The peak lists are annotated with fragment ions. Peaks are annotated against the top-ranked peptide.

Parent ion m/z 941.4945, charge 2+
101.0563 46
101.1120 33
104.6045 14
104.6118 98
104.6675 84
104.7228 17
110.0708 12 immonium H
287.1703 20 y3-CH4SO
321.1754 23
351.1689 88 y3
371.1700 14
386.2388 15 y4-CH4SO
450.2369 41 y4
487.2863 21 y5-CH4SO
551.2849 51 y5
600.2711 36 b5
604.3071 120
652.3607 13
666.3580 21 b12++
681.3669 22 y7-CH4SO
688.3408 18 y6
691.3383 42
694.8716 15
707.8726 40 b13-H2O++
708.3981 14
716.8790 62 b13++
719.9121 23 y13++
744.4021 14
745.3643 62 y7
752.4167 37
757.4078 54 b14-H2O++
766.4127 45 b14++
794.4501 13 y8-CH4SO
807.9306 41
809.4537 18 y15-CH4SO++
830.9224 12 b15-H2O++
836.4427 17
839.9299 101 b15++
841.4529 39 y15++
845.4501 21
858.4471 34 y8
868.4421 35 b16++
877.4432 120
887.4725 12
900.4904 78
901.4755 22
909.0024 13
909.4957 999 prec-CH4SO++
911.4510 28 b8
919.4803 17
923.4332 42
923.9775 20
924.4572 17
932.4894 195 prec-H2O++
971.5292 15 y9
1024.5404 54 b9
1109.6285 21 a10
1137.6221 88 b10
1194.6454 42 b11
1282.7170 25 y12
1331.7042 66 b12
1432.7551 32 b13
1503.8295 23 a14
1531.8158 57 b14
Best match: AENERPTLIIGHTVM(+15.99)GK
Est. probability: 99%
Modified residues: oxidation on M15; Monoisotopic mass: 1880.9778 Da; Precursor error: -1.8 ppm; Intensity explained: 72%; Neutral mass: 1880.974 Da

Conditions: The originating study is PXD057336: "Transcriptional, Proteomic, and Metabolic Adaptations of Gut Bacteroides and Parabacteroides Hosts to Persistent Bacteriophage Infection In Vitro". Protease: trypsin. Instrument: Orbitrap Exploris 480; fragmentation: HCD.